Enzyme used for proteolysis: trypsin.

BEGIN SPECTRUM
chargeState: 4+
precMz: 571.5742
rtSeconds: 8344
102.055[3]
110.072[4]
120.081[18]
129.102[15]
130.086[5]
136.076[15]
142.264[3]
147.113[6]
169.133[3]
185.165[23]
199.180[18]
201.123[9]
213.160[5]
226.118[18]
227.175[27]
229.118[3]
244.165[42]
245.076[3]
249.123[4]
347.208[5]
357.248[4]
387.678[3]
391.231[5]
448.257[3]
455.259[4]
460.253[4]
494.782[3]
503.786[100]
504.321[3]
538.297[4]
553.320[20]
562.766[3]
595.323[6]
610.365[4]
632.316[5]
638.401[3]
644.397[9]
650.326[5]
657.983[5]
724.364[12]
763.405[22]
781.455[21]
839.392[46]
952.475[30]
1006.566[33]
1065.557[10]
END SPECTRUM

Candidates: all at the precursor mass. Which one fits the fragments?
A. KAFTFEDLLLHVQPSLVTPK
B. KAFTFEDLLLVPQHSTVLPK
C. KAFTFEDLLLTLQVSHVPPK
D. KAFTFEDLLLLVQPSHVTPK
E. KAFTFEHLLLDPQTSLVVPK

Result: B, KAFTFEDLLLVPQHSTVLPK.

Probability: 99%
Annotation:
- y1, 147.113
- y2, 244.165
- y3, 357.248
- y6, 644.397
- y7, 781.455
- y7²⁺, 391.231
- y8²⁺, 455.259
- y9, 1006.566
- y9²⁺, 503.786
- y10²⁺, 553.320
- b3, 347.208
- b4, 448.257
- b5, 595.323
- b6, 724.364
- b7, 839.392
- b8, 952.475
- b9, 1065.557
- y1-H2O, 129.102
- y1-NH3, 130.086
- y9-H2O²⁺, 494.782
- internal-LV-CO, 185.165
- internal-LL-CO, 199.180
- internal-TV, 201.123
- internal-LV, 213.160
- internal-PQ, 226.118
- internal-LL, 227.175
- internal-DL, 229.118
- internal-ED, 245.076
- internal-FT, 249.123
- internal-PQHSTV, 650.326
- immonium E, 102.055
- immonium H, 110.072
- immonium F, 120.081